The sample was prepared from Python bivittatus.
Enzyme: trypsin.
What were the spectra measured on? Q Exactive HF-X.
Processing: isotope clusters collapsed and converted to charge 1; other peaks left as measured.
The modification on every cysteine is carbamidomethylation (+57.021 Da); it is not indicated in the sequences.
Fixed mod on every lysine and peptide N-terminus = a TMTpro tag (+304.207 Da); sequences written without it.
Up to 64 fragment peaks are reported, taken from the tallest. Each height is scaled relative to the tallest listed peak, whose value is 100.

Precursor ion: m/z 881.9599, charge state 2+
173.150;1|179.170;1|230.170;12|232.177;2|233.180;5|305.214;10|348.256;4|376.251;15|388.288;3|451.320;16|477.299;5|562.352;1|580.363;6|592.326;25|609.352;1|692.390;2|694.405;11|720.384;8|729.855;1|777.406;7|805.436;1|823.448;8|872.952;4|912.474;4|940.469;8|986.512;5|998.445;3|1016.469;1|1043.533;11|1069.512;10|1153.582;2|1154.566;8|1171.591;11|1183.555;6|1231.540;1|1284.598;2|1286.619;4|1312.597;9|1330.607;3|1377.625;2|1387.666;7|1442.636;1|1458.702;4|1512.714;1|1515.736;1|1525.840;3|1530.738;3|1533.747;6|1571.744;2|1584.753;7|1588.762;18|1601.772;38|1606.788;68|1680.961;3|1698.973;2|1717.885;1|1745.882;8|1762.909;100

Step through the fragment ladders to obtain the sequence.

For precursor m/z 881.9599 and charge 2+: neutral mass 1761.905 Da.

y-ion series, C-terminus onward, starting at 19.018 (water plus a proton):
y1 451.320: +432.302 = K(+304.21)
y2 580.363: +129.043 = E
y3 694.405: +114.042 = N
y4 823.448: +129.043 = E
y5 986.512: +163.064 = Y
y6 1043.533: +57.021 = G
y7 1171.591: +128.058 = Q
y8 1286.619: +115.028 = D
y9 1387.666: +101.047 = T
End of the y ladder to MH+: 375.25 = A with the terminal +304.21

b series, N-terminal end first, starting from the mass of a proton (1.007):
b1 376.251: +375.244 = A with the terminal +304.21
b2 477.299: +101.048 = T
b3 592.326: +115.027 = D
b4 720.384: +128.058 = Q
b5 777.406: +57.022 = G
b6 940.469: +163.063 = Y
b7 1069.512: +129.043 = E
b8 1183.555: +114.043 = N
b9 1312.597: +129.042 = E
(MH+ - H2O) less the final b ion: 432.30 = K(+304.21)

Result: ATDQGYENEK, 1761.903 Da (calculated).

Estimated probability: 99%
Matched peaks: tag ion = 305.214 | a1 = 348.256 | b1 = 376.251 | y1 = 451.320 | b2 = 477.299 | y2-H2O = 562.352 | y2 = 580.363 | b3 = 592.326 | a4 = 692.390 | y3 = 694.405 | b4 = 720.384 | b5 = 777.406 | y4-H2O = 805.436 | y4 = 823.448 | precursor-H2O²⁺ = 872.952 | a6 = 912.474 | b6 = 940.469 | y5 = 986.512 | y6 = 1043.533 | b7 = 1069.512 | y7-H2O = 1153.582 | y7-NH3 = 1154.566 | y7 = 1171.591 | b8 = 1183.555 | a9 = 1284.598 | y8 = 1286.619 | b9 = 1312.597 | y9 = 1387.666 | precursor = 1762.909